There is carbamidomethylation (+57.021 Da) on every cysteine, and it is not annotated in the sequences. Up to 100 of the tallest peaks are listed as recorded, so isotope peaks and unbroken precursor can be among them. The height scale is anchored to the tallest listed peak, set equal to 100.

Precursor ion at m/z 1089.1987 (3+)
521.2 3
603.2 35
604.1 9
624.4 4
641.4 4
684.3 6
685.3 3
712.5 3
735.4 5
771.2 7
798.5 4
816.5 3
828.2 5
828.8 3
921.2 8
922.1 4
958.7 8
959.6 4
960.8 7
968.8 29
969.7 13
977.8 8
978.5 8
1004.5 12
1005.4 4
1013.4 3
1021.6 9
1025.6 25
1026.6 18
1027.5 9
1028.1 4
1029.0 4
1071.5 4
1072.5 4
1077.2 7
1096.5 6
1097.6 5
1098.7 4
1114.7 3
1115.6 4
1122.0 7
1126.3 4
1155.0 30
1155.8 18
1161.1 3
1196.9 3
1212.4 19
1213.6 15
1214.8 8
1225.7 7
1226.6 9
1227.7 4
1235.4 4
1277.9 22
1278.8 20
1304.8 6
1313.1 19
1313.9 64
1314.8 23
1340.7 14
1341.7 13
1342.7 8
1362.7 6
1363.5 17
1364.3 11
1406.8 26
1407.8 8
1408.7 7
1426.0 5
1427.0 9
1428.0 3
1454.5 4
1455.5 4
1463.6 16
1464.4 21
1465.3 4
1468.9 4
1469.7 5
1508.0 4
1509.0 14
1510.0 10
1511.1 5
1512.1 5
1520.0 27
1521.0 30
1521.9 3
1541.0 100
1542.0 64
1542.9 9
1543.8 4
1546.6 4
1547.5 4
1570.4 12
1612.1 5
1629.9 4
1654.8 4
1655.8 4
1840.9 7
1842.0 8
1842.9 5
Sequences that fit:
* KVLNSVAMDGVVVIGEGEKDEAPMLYCGER | 99%
Mods: only the fixed ones; Calculated mass: 3264.5829 Da; Precursor mass error: -2.6 ppm; Matched intensity: 29%; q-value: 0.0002; Observed mass: 3264.574 Da; Order taken from the database: K1-V2, N4-S5, G15-E16, G17-E18, P23-M24, C27-R30
Peaks accounted for: 521.2 y4, 684.3 y5, 1025.6 y8, 1096.5 y9, 1225.7 y10, 1340.7 y11, 1468.9 y12, 1654.8 y14, 1840.9 y16, 921.2 y16++, 977.8 y17++, 1126.3 y20++, 1155.0 y21++, 1212.4 y22++, 1277.9 y23++, 1362.7 y25++, 1463.6 y27++, 1520.0 y28++, 641.4 b6, 712.5 b7, 958.7 b9, 1114.7 b11, 1426.0 b14, 1612.1 b16, 1235.4 b24++, 624.4 b6-NH3, 1313.1 y24++ or b13, 685.3 y5 iso1, 959.6 b9 iso1, 1026.6 y8 iso1, 1341.7 y11 iso1, 1655.8 y14 iso1, 1842.0 y16 iso1

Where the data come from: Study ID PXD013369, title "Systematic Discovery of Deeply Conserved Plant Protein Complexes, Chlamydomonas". organism=Chlamydomonas reinhardtii. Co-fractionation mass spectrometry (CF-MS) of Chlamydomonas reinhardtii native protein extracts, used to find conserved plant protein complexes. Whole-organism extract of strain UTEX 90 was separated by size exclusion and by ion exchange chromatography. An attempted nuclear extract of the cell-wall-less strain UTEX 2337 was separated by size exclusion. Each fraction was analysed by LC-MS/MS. Conditions of this sample: run type: fraction series; strain: UTEX 2337 (cell wall-less); material: whole cells; extract: nuclear extract (CelLytic PN kit); method: size exclusion fractionation (BioSep-SEC-s4000), Orbitrap Fusion; fraction: 27. For digestion, trypsin was used. Fragments were measured at unit resolution, so match them within 0.5 m/z.